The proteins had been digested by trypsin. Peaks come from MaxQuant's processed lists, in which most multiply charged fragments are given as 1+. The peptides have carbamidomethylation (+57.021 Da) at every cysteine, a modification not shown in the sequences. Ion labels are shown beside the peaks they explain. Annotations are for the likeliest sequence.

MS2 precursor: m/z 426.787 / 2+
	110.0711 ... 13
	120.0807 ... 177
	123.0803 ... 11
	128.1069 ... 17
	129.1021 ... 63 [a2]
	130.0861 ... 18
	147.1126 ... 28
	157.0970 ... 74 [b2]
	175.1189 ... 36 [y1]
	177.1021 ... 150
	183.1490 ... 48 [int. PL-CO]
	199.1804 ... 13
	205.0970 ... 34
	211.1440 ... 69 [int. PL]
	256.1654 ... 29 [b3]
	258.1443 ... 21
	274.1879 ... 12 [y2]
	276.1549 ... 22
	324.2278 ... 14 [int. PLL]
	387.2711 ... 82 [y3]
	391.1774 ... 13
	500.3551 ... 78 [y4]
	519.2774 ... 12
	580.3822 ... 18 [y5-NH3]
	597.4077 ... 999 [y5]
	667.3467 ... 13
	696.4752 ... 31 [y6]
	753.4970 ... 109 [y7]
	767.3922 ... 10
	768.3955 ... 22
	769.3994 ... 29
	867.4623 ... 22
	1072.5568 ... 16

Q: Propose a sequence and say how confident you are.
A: VGVPLLVR (99%)

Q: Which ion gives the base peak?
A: The annotation at m/z 597.4077 is y5, which stands for the last 5 residues (PLLVR), charge 1+.